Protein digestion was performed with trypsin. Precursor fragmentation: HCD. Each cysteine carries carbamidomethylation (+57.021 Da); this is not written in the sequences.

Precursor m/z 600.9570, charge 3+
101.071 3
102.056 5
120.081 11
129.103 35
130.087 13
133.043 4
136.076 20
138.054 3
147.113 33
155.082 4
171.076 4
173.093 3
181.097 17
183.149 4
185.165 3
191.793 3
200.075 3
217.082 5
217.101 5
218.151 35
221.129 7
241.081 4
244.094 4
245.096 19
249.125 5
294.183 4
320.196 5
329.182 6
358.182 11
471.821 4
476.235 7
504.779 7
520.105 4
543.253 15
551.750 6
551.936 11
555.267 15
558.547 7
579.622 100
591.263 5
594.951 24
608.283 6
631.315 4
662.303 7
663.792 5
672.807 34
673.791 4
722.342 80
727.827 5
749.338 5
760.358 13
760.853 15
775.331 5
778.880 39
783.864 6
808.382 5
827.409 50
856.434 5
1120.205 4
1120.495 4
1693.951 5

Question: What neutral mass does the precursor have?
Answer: The m/z less the proton mass (1.00728), all multiplied by 3, is 1799.849 Da.

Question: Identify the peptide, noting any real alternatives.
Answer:
1) M[Oxidation]PLVERDGPQADEEAK | confident

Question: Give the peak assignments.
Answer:
101.07 → immonium Q
102.06 → immonium E
129.10 → y1-H2O
130.09 → y1-NH3
147.11 → y1
155.08 → GP internal
181.10 → b2-CH4SO
217.10 → a2
218.15 → y2
245.10 → b2
294.18 → b3-CH4SO
329.18 → y3-H2O
358.18 → b3
476.24 → y4
579.62 → p-CH4SO 3+
591.26 → y5
594.95 → p-H2O 3+
608.28 → y11 2+
662.30 → y6
663.79 → y12-H2O 2+
672.81 → y12 2+
722.34 → y13 2+
727.83 → b13 2+
778.88 → y14 2+
827.41 → y15 2+

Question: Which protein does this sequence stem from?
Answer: AP-1 complex subunit gamma-like 2 (AP1G2, O75843), residues 585 to 600.

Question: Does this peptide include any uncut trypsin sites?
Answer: Cleavage did not occur after R6; the total is 1.

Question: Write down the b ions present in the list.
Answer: b2, b3 and b13.

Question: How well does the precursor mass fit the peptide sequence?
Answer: The error is +7.3 ppm relative to the theoretical m/z of 600.9526.